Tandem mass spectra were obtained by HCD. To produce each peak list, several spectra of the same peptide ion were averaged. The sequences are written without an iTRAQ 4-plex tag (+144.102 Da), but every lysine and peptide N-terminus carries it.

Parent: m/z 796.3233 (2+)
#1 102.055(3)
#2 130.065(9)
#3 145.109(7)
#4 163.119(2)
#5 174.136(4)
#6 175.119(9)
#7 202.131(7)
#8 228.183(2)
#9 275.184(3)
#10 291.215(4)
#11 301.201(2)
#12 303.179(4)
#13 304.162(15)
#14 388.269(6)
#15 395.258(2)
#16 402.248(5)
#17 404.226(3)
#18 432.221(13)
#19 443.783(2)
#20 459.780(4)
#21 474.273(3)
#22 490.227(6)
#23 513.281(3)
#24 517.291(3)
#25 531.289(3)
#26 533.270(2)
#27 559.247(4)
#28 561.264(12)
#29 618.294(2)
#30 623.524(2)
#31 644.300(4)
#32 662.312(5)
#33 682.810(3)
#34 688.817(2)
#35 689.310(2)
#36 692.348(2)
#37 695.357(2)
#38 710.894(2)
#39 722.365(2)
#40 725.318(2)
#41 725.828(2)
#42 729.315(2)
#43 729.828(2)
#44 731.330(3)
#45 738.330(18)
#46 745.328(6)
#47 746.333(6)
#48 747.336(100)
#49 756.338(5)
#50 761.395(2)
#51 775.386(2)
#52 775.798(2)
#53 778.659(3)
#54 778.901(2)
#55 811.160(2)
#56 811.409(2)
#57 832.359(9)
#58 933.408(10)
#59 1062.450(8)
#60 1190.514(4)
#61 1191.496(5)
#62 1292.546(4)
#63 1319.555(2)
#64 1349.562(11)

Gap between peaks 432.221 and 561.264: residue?
The interval measures 129.043 and matches glutamate (E), residue mass 129.043.

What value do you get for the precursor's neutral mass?
1590.632 Da [(m/z − 1.00728) × 2].

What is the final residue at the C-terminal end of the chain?
Arginine (R)

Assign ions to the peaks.
102.055  imm E
145.109  tag ion
174.136  a1
175.119  y1
202.131  b1
275.184  a2
303.179  b2
304.162  y2
404.226  a3
432.221  b3
490.227  y4
533.270  a4
559.247  y5-H3PO4
561.264  b4
644.300  b5-H2O
662.312  b5
731.330  b6-H2O
745.328  y6-H3PO4
747.336  prec-H3PO4++
832.359  y7-H3PO4
933.408  y8-H3PO4
1062.450  y9-H3PO4
1190.514  b10-H3PO4
1191.496  y10-H3PO4
1292.546  y11-H3PO4
1319.555  b11-H3PO4

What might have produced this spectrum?
* GTEETSWS[Phospho]GEER, probability 0.95

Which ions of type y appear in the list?
y1, y2 and y4.

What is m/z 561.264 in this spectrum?
m/z 561.264: b4, the first 4 residues (GTEE), charge 1+.

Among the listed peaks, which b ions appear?
b1, b2, b3, b4 and b5.

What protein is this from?
Splicing factor, arginine/serine-rich 19 (Scaf1, Q5U4C3), residues 905 to 916.